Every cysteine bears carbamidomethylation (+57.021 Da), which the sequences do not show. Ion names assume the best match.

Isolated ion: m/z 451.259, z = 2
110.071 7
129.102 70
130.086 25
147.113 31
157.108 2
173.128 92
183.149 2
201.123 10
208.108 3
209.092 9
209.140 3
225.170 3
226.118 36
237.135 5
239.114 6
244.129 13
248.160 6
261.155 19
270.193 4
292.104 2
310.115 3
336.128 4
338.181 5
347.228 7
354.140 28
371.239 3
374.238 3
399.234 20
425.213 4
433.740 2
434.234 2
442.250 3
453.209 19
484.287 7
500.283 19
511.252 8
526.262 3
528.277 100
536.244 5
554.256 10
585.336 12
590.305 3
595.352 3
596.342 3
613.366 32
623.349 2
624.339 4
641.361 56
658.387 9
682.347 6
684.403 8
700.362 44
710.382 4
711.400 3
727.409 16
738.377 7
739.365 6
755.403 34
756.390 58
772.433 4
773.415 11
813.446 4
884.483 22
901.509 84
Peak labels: y1 +K at 147.113; y2 +N at 261.155; y3 +L at 374.238; b2 +RI at 270.193; b3 +E at 399.234; b4 +E at 528.277; b5 +L at 641.361; b6 +N at 755.403; y1-H2O at 129.102; y1-NH3 at 130.086; y2-NH3 at 244.129; b4-NH3 at 511.252; b5-H2O at 623.349; b5-NH3 at 624.339; b6-NH3 at 738.377; a3 at 371.239; a4 at 500.283; a5 at 613.366; a6 at 727.409; precursor-H2O^2 at 442.250; precursor at 901.509
Peptide candidates:
1) RIEELNK	99%
Mods: none
Elemental formula: C38H68N12O13
Explained intensity: 53%
Observed mass: 900.503 Da

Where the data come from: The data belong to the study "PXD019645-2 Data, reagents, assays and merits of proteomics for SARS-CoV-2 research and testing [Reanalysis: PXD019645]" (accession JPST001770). Proteins were proteolysed with trypsin. The instrument was Orbitrap Fusion Lumos.